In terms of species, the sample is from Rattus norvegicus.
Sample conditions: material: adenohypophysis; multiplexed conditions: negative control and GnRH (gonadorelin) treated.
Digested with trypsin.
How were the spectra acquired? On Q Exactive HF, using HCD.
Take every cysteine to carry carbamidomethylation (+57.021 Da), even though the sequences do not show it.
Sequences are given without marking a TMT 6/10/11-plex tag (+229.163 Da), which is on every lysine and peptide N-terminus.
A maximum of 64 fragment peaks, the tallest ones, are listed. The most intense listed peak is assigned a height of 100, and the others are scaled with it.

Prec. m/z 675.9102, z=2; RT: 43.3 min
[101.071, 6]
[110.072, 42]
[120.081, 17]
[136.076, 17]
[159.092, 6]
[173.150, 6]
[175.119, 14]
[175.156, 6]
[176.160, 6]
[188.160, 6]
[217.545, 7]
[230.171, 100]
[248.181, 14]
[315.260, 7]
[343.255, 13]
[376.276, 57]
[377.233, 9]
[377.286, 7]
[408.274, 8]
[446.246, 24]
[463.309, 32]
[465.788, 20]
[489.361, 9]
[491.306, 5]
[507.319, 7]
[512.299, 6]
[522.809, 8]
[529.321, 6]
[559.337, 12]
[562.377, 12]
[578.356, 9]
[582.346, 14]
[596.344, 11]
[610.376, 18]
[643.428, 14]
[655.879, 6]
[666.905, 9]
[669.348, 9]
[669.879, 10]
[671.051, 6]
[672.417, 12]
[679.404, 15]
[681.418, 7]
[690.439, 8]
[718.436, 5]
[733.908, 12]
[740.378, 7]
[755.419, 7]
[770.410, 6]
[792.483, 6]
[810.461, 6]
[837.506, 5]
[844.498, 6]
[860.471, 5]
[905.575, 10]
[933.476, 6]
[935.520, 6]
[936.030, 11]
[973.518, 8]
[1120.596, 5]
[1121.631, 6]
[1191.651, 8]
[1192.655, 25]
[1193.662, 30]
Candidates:
  TDLITAMK (confidence 99%)
Modified residues: only the fixed ones
Chemical formula: C54[13C]8H109N11[15N]2O17S
Calculated mass: 1349.7994 Da
Explained intensity: 33%
Bonds covered: 6 of 7
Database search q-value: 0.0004
Measured neutral mass: 1349.806 Da
Order taken from the database: T1-D2
Annotation:
  376.276 y1+
  507.319 y2+
  578.356 y3+
  679.404 y4+
  792.483 y5+
  905.575 y6+
  446.246 b2+
  559.337 b3+
  672.417 b4+
  844.498 b6+
  666.905 precursor-H2O++
  230.171 intact tag
Probably co-isolated: FYEAFSK (2+), giving y2+ 463.309, y3+ 610.376, b3+ 669.348, y4+ 681.418, y5+ 810.461, y6+ 973.518